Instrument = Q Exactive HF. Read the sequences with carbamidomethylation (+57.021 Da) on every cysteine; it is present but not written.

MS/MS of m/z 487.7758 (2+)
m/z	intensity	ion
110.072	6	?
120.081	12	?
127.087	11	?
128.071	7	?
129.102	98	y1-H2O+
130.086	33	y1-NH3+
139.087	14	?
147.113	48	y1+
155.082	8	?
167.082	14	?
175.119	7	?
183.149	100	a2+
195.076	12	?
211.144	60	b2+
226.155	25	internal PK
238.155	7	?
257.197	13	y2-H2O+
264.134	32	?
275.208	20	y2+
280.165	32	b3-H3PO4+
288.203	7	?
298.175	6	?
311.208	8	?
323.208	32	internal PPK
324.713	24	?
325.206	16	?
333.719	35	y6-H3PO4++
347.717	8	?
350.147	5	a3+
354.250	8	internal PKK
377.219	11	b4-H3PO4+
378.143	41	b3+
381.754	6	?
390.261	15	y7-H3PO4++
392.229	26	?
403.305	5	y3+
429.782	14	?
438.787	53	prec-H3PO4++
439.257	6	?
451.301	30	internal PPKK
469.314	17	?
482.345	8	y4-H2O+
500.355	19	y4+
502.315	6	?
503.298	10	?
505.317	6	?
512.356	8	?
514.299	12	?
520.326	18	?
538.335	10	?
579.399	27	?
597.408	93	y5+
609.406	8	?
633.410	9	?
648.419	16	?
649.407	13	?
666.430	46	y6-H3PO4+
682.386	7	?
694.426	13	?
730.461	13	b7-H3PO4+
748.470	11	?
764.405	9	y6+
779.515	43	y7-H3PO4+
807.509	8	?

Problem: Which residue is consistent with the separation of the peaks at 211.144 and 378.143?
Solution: Difference 166.999, in line with serine (S) with phosphorylation (residue mass 166.998).

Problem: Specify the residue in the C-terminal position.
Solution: Lysine (K)

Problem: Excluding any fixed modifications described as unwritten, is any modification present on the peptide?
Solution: Modified: yes (phosphorylation on S3).

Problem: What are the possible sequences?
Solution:
  PLS[Phospho]PPKKK | near certain

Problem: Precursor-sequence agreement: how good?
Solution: Error in ppm: +0.9 (calculated m/z 487.7754).